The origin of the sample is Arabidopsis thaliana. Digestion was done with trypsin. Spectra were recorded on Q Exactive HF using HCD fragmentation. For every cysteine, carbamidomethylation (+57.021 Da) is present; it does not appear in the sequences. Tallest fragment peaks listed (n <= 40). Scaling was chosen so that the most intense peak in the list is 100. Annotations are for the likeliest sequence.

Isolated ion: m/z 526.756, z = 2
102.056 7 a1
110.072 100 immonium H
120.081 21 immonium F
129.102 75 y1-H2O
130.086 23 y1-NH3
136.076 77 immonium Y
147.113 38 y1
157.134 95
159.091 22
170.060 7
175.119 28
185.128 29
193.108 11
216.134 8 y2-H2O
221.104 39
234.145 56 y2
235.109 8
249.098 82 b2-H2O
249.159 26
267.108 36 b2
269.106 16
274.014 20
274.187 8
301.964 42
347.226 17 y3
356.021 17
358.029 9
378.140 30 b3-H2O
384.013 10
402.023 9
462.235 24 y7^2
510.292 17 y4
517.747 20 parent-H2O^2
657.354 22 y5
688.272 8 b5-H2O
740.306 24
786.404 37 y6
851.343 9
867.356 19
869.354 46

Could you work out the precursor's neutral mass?
1051.497 Da, which is the difference m/z − 1.00728 multiplied by 2.

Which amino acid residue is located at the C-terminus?
Lysine, written K.

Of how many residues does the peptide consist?
A total of 8 residues.

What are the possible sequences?
EHEFYLSK (confidence 99%)

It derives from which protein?
CHD3-type chromatin-remodeling factor PICKLE (PKL, Q9S775), residues 363 to 370 (shared; other genes: 4).

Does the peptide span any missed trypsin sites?
It has none.

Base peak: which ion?
The annotation at m/z 110.072 is immonium H, which stands for the immonium ion of histidine.

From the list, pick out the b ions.
b2.